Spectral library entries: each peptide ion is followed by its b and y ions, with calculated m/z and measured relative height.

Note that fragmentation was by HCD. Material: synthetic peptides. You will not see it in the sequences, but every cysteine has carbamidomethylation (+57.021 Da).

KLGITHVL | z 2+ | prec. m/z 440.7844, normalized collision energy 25
132.102=74 <y1>, 231.170=262 <y2>, 242.186=118 <b2>, 299.208=10 <b3>, 325.703=846 <b6^2+>
368.229=97 <y3>, 375.237=800 <b7^2+>, 376.737=4 <y7^2+>, 412.292=43 <b4>, 469.277=107 <y4>
513.340=43 <b5>, 582.361=23 <y5>, 639.382=626 <y6>, 650.398=999 <b6>, 749.467=60 <b7>
752.466=467 <y7>

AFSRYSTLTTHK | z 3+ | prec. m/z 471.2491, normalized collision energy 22
147.113=24 <y1>, 219.113=105 <b2>, 231.627=3 <b4^2+>, 243.637=32 <y4^2+>, 284.172=18 <y2>
300.179=60 <y5^2+>, 306.145=3 <b3>, 313.158=9 <b5^2+>, 350.703=36 <y6^2+>, 356.674=20 <b6^2+>
385.219=45 <y3>, 394.219=11 <y7^2+>, 407.198=26 <b7^2+>, 462.246=14 <b4>, 463.740=20 <b8^2+>
475.751=3 <y8^2+>, 486.267=279 <y4>, 514.264=12 <b9^2+>, 553.801=23 <y9^2+>, 597.317=999 <y10^2+>
599.351=118 <y5>, 625.309=20 <b5>, 633.317=19 <b11^2+>, 670.852=245 <y11^2+>, 700.399=38 <y6>
712.341=35 <b6>, 787.431=9 <y7>, 813.389=104 <b7>, 926.473=22 <b8>, 1128.568=3 <b10>

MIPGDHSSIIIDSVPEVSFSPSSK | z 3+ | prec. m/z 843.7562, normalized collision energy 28
147.113=19 <y1>, 234.145=17 <y2>, 418.230=127 <y4>, 469.724=32 <b9^2+>, 505.262=88 <y5>
526.266=123 <b10^2+>, 532.767=652 <y10^2+>, 582.301=22 <y11^2+>, 582.808=93 <b11^2+>, 640.321=78 <b12^2+>
652.330=58 <y6>, 683.837=94 <b13^2+>, 738.324=12 <b7>, 739.362=138 <y7>, 838.430=159 <y8>
938.440=84 <b9>, 967.473=48 <y9>, 1051.524=182 <b10>, 1064.526=999 <y10>, 1163.594=21 <y11>
1164.608=55 <b11>, 1250.626=17 <y12>, 1279.635=26 <b12>, 1365.653=18 <y13>, 1366.667=52 <b13>
1465.736=84 <b14>

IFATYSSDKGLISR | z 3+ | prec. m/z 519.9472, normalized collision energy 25
175.119=14 <y1>, 261.160=128 <b2>, 332.197=21 <b3>, 337.221=4 <y6^2+>, 375.235=8 <y3>
433.245=4 <b4>, 438.251=9 <y8^2+>, 481.767=31 <y9^2+>, 488.319=3 <y4>, 545.341=21 <y5>
563.299=87 <y10^2+>, 592.303=9 <b11^2+>, 613.822=164 <y11^2+>, 649.341=999 <y12^2+>, 673.436=14 <y6>
722.875=459 <y13^2+>, 788.462=6 <y7>, 875.495=14 <y8>, 962.527=24 <y9>, 1070.515=3 <b10>
1125.590=10 <y10>, 1226.638=3 <y11>

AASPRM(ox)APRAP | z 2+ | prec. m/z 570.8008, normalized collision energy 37
116.071=999 <y1>, 143.081=548 <b2>, 187.108=422 <y2>, 230.114=260 <b3>, 440.262=372 <y4>
477.751=557 <b9^2+>, 483.267=168 <b5>, 511.299=585 <y5>, 701.340=137 <b7>

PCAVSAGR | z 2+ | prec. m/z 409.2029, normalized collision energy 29
175.119=271 <y1>, 258.091=339 <b2>, 329.128=190 <b3>, 390.210=347 <y4>, 489.278=347 <y5>
560.315=916 <y6>, 720.346=999 <y7>